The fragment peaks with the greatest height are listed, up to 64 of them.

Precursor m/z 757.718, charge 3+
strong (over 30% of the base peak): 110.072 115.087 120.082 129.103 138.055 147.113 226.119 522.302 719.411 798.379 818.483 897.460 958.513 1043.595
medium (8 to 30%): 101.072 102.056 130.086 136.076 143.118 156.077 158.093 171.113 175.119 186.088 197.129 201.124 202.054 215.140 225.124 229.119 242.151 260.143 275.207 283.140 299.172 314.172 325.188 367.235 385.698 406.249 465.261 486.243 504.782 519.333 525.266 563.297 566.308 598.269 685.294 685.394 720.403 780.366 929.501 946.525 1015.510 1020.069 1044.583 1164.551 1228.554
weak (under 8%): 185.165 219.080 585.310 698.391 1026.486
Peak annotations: 147.113 (y1 +K), 275.207 (y2 +K), 406.249 (y3 +M), 519.333 (y4 +I), 719.411 (y6 +AE), 818.483 (y7 +V), 946.525 (y8 +Q), 1043.595 (y9 +P), 522.302 (y9++), 219.080 (b2 +AM[Oxidation]), 598.269 (b5 +LEH), 685.294 (b6 +S), 798.379 (b7 +L), 897.460 (b8 +V), 1026.486 (b9 +E), 1228.554 (b11 +SD), 129.103 (y1-H2O), 130.086 (y1-NH3), 929.501 (y8-NH3), 465.261 (y8-NH3++), 780.366 (b7-H2O), 1164.551 (b11-CH4SO), 299.172 (QVA internal), 314.172 (AEI internal), 325.188 (PQV internal), 525.266 (PQVAE internal), 101.072 (imm Q), 102.056 (imm E), 110.072 (imm H)
Plausible peptides:
1. AM[Oxidation]LEHSLVESDPQVAEIMKK 99%
Mods: oxidation on M2
Chemical formula: C97H163N25O33S2
Monoisotopic mass: 2270.1287 Da
From protein: Serine hydroxymethyltransferase, cytosolic (for, P34898)
Species: Neurospora crassa
Neutral mass: 2270.132 Da

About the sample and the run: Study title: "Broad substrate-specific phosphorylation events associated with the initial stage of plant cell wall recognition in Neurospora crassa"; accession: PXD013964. Biological source: Neurospora crassa. Sample details: strain: FGSC 2489; genotype: wild type; medium: Vogel's salts, pre-grown on 2% sucrose; treatment: D-xylose; dose: 2 mM; time: 2 minute. The sample was digested using trypsin. The mass spectrometer was Q Exactive.